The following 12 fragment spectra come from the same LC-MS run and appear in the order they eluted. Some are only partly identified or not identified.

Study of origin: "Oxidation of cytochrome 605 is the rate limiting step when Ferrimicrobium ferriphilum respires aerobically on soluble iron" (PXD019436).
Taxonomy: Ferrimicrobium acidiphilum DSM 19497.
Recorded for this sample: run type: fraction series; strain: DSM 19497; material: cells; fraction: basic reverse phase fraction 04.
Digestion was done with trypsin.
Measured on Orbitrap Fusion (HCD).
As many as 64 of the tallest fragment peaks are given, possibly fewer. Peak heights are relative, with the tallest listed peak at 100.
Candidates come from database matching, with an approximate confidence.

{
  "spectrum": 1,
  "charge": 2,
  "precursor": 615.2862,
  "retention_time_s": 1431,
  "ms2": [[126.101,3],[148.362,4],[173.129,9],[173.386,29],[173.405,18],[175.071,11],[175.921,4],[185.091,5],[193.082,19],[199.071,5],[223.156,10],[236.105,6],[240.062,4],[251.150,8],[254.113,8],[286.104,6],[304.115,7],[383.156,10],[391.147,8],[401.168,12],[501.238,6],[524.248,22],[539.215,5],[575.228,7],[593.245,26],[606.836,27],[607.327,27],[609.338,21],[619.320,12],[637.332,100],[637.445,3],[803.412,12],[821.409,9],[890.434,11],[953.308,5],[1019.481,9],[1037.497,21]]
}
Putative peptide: HITDGLPSSESS [90%]
Monoisotopic mass: 1228.5572 Da; Mass error: +0.6 ppm; Bond coverage: 5 of 11; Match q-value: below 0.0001; Termini: one end was not made by the enzyme; Order not shown by the fragments: H1-I2, T3-G5, P7-S8, S9-E10
Explained peaks:
* 193.08 = y2
* 593.25 = y6
* 251.15 = b2
* 524.25 = b5
* 637.33 = b6
* 821.41 = b8
* 1037.50 = b10
* 175.07 = y2-H2O
* 304.12 = y3-H2O
* 391.15 = y4-H2O
* 575.23 = y6-H2O
* 619.32 = b6-H2O
* 803.41 = b8-H2O
* 890.43 = b9-H2O
* 1019.48 = b10-H2O
* 223.16 = a2
* 609.34 = a6
* 185.09 = int PS
* 401.17 = int PSSE

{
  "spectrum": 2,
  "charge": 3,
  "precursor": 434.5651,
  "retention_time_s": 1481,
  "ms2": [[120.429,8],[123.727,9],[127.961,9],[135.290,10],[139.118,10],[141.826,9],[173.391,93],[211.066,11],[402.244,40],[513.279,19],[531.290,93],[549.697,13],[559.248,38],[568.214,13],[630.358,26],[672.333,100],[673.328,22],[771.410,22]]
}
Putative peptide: TDRGELVELNR [90%]
Monoisotopic mass: 1300.6735 Da; Mass error: -0.0 ppm; Bond coverage: 4 of 10; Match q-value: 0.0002; Termini: one end was not made by the enzyme; Order not shown by the fragments: T1-E5, L9-R11
Explained peaks:
* 402.24 = y3
* 531.29 = y4
* 630.36 = y5
* 559.25 = b5
* 672.33 = b6
* 513.28 = y4-H2O

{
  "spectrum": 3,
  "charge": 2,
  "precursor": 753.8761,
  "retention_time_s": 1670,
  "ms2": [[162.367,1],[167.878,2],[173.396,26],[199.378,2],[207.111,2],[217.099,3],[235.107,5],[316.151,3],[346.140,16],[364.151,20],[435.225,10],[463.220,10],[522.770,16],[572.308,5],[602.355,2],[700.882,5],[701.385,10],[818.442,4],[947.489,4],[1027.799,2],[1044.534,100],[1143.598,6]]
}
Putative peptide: FSEVPESQ(+0.98)VTVQR [85%] / FSEVPESQVTVQ(+0.98)R [10%]
Monoisotopic mass: 1505.7362 Da; Mass error: +1.0 ppm; Bond coverage: 6 of 12; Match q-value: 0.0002; Order not shown by the fragments: F1-S2, S7-Q8, V9-R13
Explained peaks, assuming the first:
* 602.36 = y5
* 818.44 = y7
* 947.49 = y8
* 1044.53 = y9
* 522.77 = y9^2
* 1143.60 = y10
* 572.31 = y10^2
* 235.11 = b2
* 364.15 = b3
* 463.22 = b4
* 217.10 = b2-H2O
* 346.14 = b3-H2O
* 207.11 = a2
* 435.23 = a4
* 316.15 = int SEV

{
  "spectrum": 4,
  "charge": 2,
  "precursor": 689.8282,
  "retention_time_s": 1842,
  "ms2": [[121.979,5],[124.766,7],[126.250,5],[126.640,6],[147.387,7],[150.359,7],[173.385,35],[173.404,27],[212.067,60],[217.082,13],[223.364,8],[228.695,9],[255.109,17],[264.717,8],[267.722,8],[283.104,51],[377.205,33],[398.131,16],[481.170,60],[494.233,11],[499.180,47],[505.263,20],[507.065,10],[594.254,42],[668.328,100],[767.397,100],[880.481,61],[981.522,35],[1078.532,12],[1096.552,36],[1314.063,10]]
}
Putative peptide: N(-17.03)NADTLVYQTEK [35%] / NN(-17.03)ADTLVYQTEK [35%] / something else [30%]
Explained peaks, assuming the first:
* 377.21 = y3
* 505.26 = y4
* 668.33 = y5
* 767.40 = y6
* 880.48 = y7
* 981.52 = y8
* 1096.55 = y9
* 212.07 = b2
* 283.10 = b3
* 398.13 = b4
* 499.18 = b5
* 481.17 = b5-H2O
* 594.25 = b6-H2O
* 255.11 = a3
* 217.08 = int DT

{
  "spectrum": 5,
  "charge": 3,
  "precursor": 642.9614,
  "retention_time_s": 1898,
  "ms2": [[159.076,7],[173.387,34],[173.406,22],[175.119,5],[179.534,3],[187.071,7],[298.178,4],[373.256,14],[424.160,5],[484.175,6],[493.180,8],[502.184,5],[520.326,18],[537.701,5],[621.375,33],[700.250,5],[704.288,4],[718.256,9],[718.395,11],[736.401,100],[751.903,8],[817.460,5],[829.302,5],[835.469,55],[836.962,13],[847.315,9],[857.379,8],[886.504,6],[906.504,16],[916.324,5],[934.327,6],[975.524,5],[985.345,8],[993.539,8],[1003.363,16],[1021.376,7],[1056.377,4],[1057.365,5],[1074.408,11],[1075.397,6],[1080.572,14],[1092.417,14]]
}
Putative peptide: ADSGGSNEESSAVDTFVVR [99%]
Monoisotopic mass: 1925.8603 Da; Mass error: +1.1 ppm; Bond coverage: 11 of 18; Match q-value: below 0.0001; Termini: one end was not made by the enzyme; Order not shown by the fragments: A1-D2, S3-E8
Explained peaks:
* 175.12 = y1
* 373.26 = y3
* 520.33 = y4
* 621.38 = y5
* 736.40 = y6
* 835.47 = y7
* 906.50 = y8
* 993.54 = y9
* 1080.57 = y10
* 187.07 = b2
* 718.26 = b8
* 847.32 = b9
* 934.33 = b10
* 1021.38 = b11
* 1092.42 = b12
* 718.40 = y6-H2O
* 817.46 = y7-H2O
* 975.52 = y9-H2O
* 700.25 = b8-H2O
* 829.30 = b9-H2O
* 916.32 = b10-H2O
* 1003.36 = b11-H2O
* 1074.41 = b12-H2O
* 1075.40 = b12-NH3
* 159.08 = a2

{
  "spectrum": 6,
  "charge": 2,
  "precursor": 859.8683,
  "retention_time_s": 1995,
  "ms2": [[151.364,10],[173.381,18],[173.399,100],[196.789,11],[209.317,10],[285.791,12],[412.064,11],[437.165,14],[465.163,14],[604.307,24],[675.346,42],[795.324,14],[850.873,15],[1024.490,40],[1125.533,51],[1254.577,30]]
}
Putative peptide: GEDYETYWATQAER [90%]
Monoisotopic mass: 1717.7220 Da; Mass error: +0.0 ppm; Bond coverage: 5 of 13; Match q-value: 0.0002; Termini: one end was not made by the enzyme; Order not shown by the fragments: G1-Y4, Y7-W8, T10-R14
Explained peaks:
* 604.31 = y5
* 675.35 = y6
* 1024.49 = y8
* 1125.53 = y9
* 1254.58 = y10
* 465.16 = b4
* 437.17 = a4
* 850.87 = p-H2O^2

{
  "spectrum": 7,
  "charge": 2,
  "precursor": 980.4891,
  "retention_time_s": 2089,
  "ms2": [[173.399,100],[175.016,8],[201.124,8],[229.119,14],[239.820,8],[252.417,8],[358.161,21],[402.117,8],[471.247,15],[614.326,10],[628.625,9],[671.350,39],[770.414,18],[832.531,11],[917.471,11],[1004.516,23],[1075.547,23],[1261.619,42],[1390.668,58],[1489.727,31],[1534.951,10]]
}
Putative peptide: EVEIVEGEASFVGPNEVR [99%]
Monoisotopic mass: 1958.9585 Da; Mass error: +2.6 ppm; Bond coverage: 10 of 17; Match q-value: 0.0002; Termini: one end was not made by the enzyme; Order not shown by the fragments: E1-V2, G7-E8, S10-F11, P14-R18
Explained peaks:
* 614.33 = y5
* 671.35 = y6
* 770.41 = y7
* 1004.52 = y9
* 1075.55 = y10
* 1261.62 = y12
* 1390.67 = y13
* 1489.73 = y14
* 229.12 = b2
* 358.16 = b3
* 471.25 = b4
* 201.12 = a2

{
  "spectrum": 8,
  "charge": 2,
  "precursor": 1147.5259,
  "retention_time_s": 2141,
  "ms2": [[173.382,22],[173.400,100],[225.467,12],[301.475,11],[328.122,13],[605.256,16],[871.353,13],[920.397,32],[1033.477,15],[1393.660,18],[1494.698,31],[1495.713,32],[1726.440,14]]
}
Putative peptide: AAEEGDQVTFNVITVDGERED [90%]
Monoisotopic mass: 2293.0346 Da; Mass error: +1.1 ppm; Bond coverage: 5 of 20; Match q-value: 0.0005; Termini: one end was not made by the enzyme; Order not shown by the fragments: A1-V8, F10-V12, T14-D16, G17-D21
Explained peaks:
* 605.26 = y5
* 920.40 = y8
* 1033.48 = y9
* 1393.66 = y12
* 1494.70 = y13
* 1495.71 = y13 M+1

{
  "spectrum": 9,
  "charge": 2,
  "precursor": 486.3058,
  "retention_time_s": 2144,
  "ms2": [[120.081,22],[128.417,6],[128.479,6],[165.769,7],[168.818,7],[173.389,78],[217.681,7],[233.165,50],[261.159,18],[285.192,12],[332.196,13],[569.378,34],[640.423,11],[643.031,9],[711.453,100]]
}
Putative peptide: FIAAPLLAR [75%] / something else [25%]
Explained peaks:
* 569.38 = y5
* 285.19 = y5^2
* 640.42 = y6
* 711.45 = y7
* 261.16 = b2
* 332.20 = b3
* 233.17 = a2
* 120.08 = immonium F

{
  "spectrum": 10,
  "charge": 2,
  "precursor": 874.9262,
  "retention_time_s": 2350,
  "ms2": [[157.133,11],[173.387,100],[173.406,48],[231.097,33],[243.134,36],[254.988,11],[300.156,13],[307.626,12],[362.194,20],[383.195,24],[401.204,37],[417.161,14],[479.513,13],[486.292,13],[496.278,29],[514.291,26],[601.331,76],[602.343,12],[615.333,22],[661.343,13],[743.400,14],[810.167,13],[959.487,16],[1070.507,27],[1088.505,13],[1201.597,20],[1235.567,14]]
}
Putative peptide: ALDTITQESELGETEL [99%]
Monoisotopic mass: 1747.8364 Da; Mass error: +0.9 ppm; Bond coverage: 8 of 15; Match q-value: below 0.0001; Termini: one end was not made by the enzyme; Order not shown by the fragments: A1-D3, E8-E10, G12-E13, T14-L16
Explained peaks:
* 362.19 = y3
* 661.34 = y6
* 1235.57 = y11
* 300.16 = b3
* 401.20 = b4
* 514.29 = b5
* 615.33 = b6
* 743.40 = b7
* 1088.51 = b10
* 1201.60 = b11
* 243.13 = y2-H2O
* 383.20 = b4-H2O
* 496.28 = b5-H2O
* 1070.51 = b10-H2O
* 157.13 = a2
* 486.29 = a5
* 231.10 = int ET
* 417.16 = int GETE

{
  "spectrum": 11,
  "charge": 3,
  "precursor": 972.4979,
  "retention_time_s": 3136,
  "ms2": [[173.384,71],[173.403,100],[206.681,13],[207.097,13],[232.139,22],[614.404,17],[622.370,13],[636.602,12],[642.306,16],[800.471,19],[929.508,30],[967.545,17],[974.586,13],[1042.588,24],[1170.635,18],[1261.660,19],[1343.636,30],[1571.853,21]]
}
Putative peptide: NGGVWQPSPGSIYPTLSMLEDAGLIVGR picked at isotope +1 [90%]
Monoisotopic mass: 2913.4695 Da; Bond coverage: 7 of 27; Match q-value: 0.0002; Order not shown by the fragments: N1-Q6, P7-Y13, P14-M18, D21-A22, G23-V26, G27-R28
Explained peaks:
* 232.14 = y2
* 614.40 = y6
* 800.47 = y8
* 929.51 = y9
* 1042.59 = y10
* 1571.85 = y15
* 642.31 = b6
* 1343.64 = b13

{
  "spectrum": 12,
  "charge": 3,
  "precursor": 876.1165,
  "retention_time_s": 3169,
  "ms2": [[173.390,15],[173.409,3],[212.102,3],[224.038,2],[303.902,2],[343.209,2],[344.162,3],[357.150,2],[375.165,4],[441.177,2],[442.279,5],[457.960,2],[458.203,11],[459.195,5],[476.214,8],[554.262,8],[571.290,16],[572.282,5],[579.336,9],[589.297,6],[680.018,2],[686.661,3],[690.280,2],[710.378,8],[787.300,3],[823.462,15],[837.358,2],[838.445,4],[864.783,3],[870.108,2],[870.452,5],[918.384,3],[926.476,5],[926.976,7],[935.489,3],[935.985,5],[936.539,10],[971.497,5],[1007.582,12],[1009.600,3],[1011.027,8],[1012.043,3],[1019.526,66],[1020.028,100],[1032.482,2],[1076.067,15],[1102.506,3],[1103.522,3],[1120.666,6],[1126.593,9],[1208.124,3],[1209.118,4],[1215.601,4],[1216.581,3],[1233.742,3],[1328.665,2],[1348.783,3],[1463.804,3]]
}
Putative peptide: NPYTLPATW(+3.99)DDDLLAILMHVRPA [85%] / something else [15%]
Monoisotopic mass: 2625.3261 Da; Mass error: +0.6 ppm; Bond coverage: 16 of 22; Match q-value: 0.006; Order not shown by the fragments: N1-P2, P6-A7, T8-D10, R21-A23
Explained peaks:
* 343.21 = y3
* 442.28 = y4
* 579.34 = y5
* 710.38 = y6
* 823.46 = y7
* 936.54 = y8
* 1007.58 = y9
* 1120.67 = y10
* 1233.74 = y11
* 1348.78 = y12
* 1463.80 = y13
* 935.49 = y16^2
* 1019.53 = y18^2
* 1076.07 = y19^2
* 1126.59 = y20^2
* 1208.12 = y21^2
* 212.10 = b2
* 375.17 = b3
* 476.21 = b4
* 589.30 = b5
* 926.48 = y16-H2O^2
* 926.98 = y16-NH3^2
* 458.20 = b4-H2O
* 571.29 = b5-H2O
* 870.11 = p-H2O^3
* 935.99 = y16^2 M+1
* 1020.03 = y18^2 M+1